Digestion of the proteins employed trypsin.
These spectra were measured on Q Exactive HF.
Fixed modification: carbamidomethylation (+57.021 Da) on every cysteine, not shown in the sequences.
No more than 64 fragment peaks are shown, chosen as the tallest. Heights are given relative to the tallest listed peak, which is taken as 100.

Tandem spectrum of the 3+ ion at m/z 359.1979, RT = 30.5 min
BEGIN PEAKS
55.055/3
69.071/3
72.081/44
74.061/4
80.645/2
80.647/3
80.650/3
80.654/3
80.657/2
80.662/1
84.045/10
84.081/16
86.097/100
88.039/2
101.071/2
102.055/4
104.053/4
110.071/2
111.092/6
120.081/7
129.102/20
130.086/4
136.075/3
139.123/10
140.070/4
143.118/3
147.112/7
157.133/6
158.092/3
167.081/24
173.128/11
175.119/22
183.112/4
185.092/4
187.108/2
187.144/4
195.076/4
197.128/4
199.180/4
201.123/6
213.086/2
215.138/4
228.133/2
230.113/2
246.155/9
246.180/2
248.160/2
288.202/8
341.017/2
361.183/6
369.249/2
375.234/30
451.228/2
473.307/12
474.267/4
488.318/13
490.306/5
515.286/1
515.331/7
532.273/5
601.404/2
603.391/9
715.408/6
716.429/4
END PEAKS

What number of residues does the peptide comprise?
It contains 9 residues.

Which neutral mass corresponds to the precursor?
(m/z − 1.00728) × 3 = 1074.572 Da.

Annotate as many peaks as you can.
147.112 is y1 +K | 74.061 is y1²⁺ | 246.180 is y2 +V | 473.307 is y4 +LN | 601.404 is y5 +K | 716.429 is y6 +D | 129.102 is y1-H2O | 130.086 is y1-NH3 | 102.055 is a1 | 72.081 is V immonium | 84.045 is E-H2O immonium | 84.081 is K-NH3 immonium | 86.097 is L/I immonium | 88.039 is D immonium | 104.053 is M immonium

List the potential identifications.
1. EMVDKLNVK (98%)

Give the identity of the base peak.
The peak at m/z 86.097 belongs to L/I immonium, i.e. the immonium ion of leucine or isoleucine.